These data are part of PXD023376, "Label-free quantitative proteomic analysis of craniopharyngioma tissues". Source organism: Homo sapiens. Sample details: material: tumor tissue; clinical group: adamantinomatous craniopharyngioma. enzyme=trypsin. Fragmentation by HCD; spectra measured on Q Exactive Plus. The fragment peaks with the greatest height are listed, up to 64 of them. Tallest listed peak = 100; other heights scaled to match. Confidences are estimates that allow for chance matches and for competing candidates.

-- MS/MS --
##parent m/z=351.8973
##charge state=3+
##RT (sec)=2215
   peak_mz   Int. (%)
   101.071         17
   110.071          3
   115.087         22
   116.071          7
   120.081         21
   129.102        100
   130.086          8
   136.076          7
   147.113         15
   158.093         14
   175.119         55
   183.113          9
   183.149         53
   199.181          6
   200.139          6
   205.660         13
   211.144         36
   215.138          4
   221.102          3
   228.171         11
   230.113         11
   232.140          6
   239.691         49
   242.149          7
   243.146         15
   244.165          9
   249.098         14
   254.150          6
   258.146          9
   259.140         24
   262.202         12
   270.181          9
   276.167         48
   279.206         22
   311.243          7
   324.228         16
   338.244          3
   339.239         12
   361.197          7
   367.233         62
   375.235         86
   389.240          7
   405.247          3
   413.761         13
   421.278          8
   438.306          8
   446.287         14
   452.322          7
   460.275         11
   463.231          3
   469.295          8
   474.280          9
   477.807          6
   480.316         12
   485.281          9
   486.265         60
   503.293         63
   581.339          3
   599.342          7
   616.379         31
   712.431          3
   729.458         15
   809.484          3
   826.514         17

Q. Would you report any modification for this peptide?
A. No, nothing to report.

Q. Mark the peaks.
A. 175.119 -> y1 | 276.167 -> y2 | 375.235 -> y3 | 503.293 -> y4 | 616.379 -> y5 | 729.458 -> y6 | 826.514 -> y7 | 413.761 -> y7(2+) | 477.807 -> y8(2+) | 228.171 -> b2 | 438.306 -> b4 | 158.093 -> y1-NH3 | 259.140 -> y2-NH3 | 485.281 -> y4-H2O | 486.265 -> y4-NH3 | 243.146 -> y4-H2O(2+) | 712.431 -> y6-NH3 | 809.484 -> y7-NH3 | 405.247 -> y7-NH3(2+) | 469.295 -> y8-NH3(2+) | 211.144 -> b2-NH3 | 421.278 -> b4-NH3 | 242.149 -> int. LQ | 324.228 -> int. PLL | 339.239 -> int. KPL | 452.322 -> int. KPLL | 101.071 -> imm(Q)

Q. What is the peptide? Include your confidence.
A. VKPLLQVTR - confident, 99%

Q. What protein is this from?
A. Myosin-10 (MYH10, P35580), residues 841 to 849 (not unique: other genes encoding it, 2).

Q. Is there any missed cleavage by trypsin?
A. Missed cleavages: none.

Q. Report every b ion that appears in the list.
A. b2 and b4.

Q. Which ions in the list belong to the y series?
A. y1, y2, y3, y4, y5, y6, y7 and y8.